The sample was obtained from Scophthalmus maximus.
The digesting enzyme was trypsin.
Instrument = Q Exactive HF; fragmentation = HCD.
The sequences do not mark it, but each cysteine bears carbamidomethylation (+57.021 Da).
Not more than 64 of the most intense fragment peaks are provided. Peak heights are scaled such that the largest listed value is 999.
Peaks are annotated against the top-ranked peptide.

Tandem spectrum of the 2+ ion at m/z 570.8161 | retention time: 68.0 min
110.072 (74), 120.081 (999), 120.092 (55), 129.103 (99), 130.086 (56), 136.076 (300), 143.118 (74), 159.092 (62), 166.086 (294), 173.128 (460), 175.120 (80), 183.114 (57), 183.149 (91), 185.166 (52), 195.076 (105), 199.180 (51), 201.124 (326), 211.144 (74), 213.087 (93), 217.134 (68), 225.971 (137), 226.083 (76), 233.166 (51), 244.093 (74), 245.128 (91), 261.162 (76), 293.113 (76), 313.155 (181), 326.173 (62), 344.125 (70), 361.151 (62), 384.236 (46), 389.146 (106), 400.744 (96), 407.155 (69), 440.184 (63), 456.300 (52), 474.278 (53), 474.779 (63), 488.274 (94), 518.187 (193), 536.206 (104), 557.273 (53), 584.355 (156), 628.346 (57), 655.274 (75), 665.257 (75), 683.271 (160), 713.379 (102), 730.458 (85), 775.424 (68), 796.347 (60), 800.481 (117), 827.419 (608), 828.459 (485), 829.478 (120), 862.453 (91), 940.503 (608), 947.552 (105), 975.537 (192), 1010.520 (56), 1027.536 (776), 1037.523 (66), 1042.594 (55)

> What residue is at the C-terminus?
F, that is, phenylalanine.

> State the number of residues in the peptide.
The peptide has 9 residues.

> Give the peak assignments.
166.086 -> y1; 313.155 -> y2; 557.273 -> y4; 713.379 -> y5; 827.419 -> y6; 940.503 -> y7; 1027.536 -> y8; 201.124 -> b2; 584.355 -> b5; 975.537 -> b8; 488.274 -> b8²⁺; 1010.520 -> y8-NH3; 183.114 -> b2-H2O; 173.128 -> a2; 947.552 -> a8; 217.134 -> internal PF-CO; 245.128 -> internal PF; 384.236 -> internal INR; 120.081 -> imm F

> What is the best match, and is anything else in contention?
LSINRPFFF
Chance of being right: 99%

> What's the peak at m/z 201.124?
The peak at m/z 201.124 belongs to b2, i.e. the first 2 residues (LS), charge 1+.